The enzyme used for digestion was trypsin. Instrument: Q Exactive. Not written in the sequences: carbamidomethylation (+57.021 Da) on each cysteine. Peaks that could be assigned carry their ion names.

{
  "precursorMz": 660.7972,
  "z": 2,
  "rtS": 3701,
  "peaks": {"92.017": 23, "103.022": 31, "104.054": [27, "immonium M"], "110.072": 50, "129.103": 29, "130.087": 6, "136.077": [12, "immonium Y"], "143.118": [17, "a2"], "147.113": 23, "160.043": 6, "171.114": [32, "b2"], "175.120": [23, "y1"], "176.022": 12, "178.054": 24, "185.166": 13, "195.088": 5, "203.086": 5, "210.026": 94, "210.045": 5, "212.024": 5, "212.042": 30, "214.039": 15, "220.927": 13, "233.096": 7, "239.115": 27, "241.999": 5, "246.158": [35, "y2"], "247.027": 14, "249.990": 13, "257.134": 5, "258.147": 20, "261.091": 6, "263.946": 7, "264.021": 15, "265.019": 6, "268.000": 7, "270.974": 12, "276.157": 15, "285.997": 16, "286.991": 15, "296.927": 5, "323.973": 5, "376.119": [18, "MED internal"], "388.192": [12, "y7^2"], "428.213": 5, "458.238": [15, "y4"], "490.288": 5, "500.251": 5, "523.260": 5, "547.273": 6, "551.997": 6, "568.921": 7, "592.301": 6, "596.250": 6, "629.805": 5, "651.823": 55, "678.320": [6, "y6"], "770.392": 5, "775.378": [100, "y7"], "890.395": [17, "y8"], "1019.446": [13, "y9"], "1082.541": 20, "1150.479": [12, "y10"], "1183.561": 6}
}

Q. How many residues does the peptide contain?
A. Peptide length = 12 residues.

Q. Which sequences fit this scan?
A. VAMEDPGYPDAR
Confidence: high, 99%

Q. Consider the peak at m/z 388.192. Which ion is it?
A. At m/z 388.192 the ion is y7^2, which denotes the last 7 residues (PGYPDAR), charge 2+.